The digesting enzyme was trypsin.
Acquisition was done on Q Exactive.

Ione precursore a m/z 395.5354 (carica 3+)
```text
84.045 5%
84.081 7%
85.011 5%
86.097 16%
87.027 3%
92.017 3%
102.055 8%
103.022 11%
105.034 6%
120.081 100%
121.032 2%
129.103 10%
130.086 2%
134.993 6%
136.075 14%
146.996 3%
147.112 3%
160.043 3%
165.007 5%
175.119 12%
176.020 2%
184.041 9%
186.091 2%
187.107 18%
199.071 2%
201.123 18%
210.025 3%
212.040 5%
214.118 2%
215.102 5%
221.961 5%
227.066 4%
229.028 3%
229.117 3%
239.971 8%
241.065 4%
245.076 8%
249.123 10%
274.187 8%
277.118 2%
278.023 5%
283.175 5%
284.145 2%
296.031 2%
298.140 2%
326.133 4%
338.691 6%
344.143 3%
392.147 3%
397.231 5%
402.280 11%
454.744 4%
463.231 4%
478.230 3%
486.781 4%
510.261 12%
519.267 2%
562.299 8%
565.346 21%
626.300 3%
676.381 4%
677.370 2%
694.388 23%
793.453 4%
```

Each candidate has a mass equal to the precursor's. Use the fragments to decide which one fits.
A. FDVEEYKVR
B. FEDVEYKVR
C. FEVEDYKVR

The answer is FEDVEYKVR, option B. The counts of b and y ions that match are 7 for A, 12 for B and 8 for C.

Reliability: 0.99
Annotation: 120.081 [F immonium]; 694.388 [y5]; 565.346 [y4]; 201.123 [int(VE-CO)]; 187.107 [int(DV-CO)]; 136.075 [Y immonium]; 510.261 [y8-H2O²⁺]; 175.119 [y1]; 402.280 [y3]; 249.123 [a2]; 245.076 [int(ED)]; 102.055 [E immonium]; 274.187 [y2]; 84.081 [K-NH3 immonium]; 338.691 [y5-H2O²⁺]; 84.045 [E-H2O immonium]; 215.102 [int(DV)]; 283.175 [y4²⁺]; 397.231 [y6²⁺]; 793.453 [y6]; 326.133 [int(EDV-H2O)]; 454.744 [y7²⁺]; 676.381 [y5-H2O]; 227.066 [int(ED-H2O)]; 229.117 [int(VE)]; 344.143 [int(EDV)]; 392.147 [b3]; 277.118 [b2]; 519.267 [y8²⁺]